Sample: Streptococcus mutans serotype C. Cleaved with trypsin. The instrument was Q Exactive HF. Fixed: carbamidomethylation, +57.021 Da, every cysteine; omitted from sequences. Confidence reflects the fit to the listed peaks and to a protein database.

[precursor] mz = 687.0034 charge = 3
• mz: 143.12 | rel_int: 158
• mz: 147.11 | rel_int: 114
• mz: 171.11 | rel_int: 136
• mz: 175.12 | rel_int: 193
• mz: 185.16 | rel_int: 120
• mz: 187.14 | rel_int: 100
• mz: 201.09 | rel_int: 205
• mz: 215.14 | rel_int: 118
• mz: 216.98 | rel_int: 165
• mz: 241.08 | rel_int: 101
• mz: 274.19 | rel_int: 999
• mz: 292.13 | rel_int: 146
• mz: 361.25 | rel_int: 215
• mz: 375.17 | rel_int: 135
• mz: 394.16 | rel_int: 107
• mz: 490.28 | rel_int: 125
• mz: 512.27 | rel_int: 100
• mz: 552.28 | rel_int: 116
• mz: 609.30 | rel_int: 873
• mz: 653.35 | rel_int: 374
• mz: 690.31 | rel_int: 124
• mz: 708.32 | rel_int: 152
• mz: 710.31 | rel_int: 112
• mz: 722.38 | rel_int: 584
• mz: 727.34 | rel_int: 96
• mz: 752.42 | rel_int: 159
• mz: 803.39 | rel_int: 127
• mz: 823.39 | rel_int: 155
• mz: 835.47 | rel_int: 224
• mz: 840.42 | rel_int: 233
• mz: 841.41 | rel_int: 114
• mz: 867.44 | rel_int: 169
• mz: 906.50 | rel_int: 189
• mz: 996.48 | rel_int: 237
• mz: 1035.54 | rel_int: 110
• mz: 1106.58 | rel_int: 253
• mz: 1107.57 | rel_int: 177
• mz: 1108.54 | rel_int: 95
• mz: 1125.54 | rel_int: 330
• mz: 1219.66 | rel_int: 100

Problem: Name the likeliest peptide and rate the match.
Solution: YQTISDLIEEDVYETLK
Est. probability: 0.90

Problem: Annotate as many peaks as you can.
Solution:
- 147.11: y(1)+
- 292.13: b(2)+
- 361.25: y(3)+
- 375.17: b(3)-H2O+
- 394.16: internal YET
- 490.28: y(4)+
- 653.35: y(5)+
- 690.31: b(6)-H2O+
- 708.32: b(6)+
- 752.42: y(6)+
- 803.39: b(7)-H2O+
- 867.44: y(7)+
- 996.48: y(8)+
- 1125.54: y(9)+
Looks chimeric with: AVDNVNNIIAEALIGYDVR, charge 3, m/z 687.03; its peaks: b(2)+ 171.11, y(1)+ 175.12, y(2)+ 274.19, y(4)+ 552.28, y(5)+ 609.30, y(6)+ 722.38, b(7)+ 727.34, y(7)+ 835.47, b(8)+ 840.42, y(8)+ 906.50, y(9)+ 1035.54, y(10)+ 1106.58, y(11)+ 1219.66